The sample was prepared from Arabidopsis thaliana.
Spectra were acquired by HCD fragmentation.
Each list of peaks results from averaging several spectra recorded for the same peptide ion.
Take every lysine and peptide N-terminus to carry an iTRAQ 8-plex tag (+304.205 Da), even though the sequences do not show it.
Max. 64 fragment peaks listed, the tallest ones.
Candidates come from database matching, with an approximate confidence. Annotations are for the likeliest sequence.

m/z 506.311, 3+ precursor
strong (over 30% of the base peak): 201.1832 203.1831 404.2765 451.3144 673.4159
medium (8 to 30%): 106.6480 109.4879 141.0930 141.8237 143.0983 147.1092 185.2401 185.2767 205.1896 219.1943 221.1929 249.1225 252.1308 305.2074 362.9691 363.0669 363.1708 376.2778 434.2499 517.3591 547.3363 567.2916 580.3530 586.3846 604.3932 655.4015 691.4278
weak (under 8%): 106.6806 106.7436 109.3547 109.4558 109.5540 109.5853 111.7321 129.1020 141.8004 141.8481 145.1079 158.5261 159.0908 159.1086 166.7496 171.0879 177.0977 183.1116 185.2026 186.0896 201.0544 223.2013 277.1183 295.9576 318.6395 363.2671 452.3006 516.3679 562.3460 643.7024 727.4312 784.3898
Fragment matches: 451.3144 -> y1 +K, 580.3530 -> y2 +E, 727.4312 -> y3 +F, 404.2765 -> b1 +V, 517.3591 -> b2 +L, 604.3932 -> b3 +S, 691.4278 -> b4 +S, 562.3460 -> y2-H2O, 586.3846 -> b3-H2O, 673.4159 -> b4-H2O, 376.2778 -> a1, 305.2074 -> cleaved tag
Sequences that fit:
- VLSSVFEK 0.99
Modifications: only the fixed ones
Monoisotopic mass: 1515.9122 Da
Cleavages seen: 7 of 7